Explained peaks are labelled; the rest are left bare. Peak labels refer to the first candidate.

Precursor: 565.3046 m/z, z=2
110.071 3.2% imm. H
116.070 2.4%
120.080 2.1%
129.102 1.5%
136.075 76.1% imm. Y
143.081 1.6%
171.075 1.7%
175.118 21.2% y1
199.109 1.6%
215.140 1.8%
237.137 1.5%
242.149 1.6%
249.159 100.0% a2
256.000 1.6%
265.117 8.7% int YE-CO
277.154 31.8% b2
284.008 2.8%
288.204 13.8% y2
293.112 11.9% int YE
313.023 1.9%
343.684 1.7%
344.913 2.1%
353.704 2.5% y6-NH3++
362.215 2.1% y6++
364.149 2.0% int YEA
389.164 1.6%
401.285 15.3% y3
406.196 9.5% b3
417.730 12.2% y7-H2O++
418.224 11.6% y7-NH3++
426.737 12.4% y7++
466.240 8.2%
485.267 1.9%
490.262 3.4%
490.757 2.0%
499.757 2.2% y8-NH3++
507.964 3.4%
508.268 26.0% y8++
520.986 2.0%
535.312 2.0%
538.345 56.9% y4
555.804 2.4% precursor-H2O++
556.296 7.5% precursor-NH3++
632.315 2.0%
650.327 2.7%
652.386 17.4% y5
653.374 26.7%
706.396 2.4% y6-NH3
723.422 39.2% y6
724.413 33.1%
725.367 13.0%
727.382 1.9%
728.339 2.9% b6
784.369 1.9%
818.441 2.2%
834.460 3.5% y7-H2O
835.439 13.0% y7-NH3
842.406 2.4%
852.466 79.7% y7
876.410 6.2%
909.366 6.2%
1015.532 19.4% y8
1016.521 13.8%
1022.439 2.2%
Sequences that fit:
1. LYEANHLIR picked at isotope +1 [0.90]
Mods: none
Intensity explained: 79%
Backbone bonds with an ion: 8 of 8
Source protein: Kelch-like protein 28 (KLHL28, Q9NXS3)
Location: 237-245
Measured neutral mass: 1128.595 Da (M+1 peak)
Residues whose order the peaks leave open: none

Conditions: The sample was sourced from Homo sapiens. For digestion, trypsin was used. Fragmentation: HCD.